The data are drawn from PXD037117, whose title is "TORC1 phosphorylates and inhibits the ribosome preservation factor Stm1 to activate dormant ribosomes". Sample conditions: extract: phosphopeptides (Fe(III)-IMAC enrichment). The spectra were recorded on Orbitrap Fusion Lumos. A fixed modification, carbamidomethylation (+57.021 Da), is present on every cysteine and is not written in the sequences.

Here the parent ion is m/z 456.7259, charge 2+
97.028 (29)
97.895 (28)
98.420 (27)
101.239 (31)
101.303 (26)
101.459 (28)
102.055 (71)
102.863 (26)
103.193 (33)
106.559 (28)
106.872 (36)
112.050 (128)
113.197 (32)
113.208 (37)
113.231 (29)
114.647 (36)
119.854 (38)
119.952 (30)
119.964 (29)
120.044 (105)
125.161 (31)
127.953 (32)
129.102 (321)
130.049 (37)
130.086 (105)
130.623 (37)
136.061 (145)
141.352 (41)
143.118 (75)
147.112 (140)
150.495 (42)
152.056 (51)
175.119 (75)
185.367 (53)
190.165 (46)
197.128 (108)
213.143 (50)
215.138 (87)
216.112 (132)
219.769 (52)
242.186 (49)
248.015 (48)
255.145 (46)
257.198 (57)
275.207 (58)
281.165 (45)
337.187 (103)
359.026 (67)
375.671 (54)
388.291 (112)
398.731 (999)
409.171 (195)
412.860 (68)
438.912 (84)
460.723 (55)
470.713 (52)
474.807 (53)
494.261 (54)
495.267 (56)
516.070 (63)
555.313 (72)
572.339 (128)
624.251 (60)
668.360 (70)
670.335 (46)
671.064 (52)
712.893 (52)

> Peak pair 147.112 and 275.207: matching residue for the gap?
The residue matching the gap of 128.095 is lysine (K), residue mass 128.095.

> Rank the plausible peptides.
1) EIS(ph)DIKK, 0.99

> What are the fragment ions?
147.112: y1
275.207: y2
388.291: y3
670.335: y5
129.102: y1-H2O
130.086: y1-NH3
257.198: y2-H2O
572.339: y5-H3PO4
668.360: b6-H3PO4
102.055: a1
215.138: a2

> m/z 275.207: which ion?
The annotation at m/z 275.207 is y2, which stands for the last 2 residues (KK), charge 1+.